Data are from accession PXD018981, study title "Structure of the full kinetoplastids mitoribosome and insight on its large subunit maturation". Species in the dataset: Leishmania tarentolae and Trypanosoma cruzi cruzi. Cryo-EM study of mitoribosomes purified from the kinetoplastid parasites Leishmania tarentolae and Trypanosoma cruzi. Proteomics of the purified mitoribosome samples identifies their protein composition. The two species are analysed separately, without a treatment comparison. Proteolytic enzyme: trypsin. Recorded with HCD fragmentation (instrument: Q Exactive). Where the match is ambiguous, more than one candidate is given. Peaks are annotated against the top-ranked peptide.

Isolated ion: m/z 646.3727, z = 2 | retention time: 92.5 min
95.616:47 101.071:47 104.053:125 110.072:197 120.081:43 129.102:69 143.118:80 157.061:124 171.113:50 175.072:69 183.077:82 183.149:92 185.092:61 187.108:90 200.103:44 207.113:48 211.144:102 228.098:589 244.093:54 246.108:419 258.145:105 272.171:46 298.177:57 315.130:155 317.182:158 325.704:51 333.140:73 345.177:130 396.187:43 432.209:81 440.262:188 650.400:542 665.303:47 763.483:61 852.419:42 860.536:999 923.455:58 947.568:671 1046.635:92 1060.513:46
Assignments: 272.171 y(2) | 440.262 y(4) | 650.400 y(6) | 325.704 y(6)^2 | 763.483 y(7) | 860.536 y(8) | 947.568 y(9) | 1046.635 y(10) | 175.072 b(2) | 246.108 b(3) | 345.177 b(4) | 432.209 b(5) | 157.061 b(2)-18 | 228.098 b(3)-18 | 317.182 a(4) | 143.118 int(AV-28) | 171.113 int(AV) | 183.149 int(PL-28) | 185.092 int(SP) | 187.108 int(VS) | 211.144 int(PL) | 258.145 int(SAV) | 298.177 int(SPL)
Peptide matches:
* SSAVSPLPLPAPR, 0.99
Elemental formula: C58H98N16O17
Monoisotopic mass: 1290.7296 Da
Explained intensity: 80%
Bonds covered: 8 of 12
Protein: Pentacotripeptide-repeat region of PRORP domain-containing protein (LtaPh_1809200, A0A640KFG6)
Observed mass: 1290.731 Da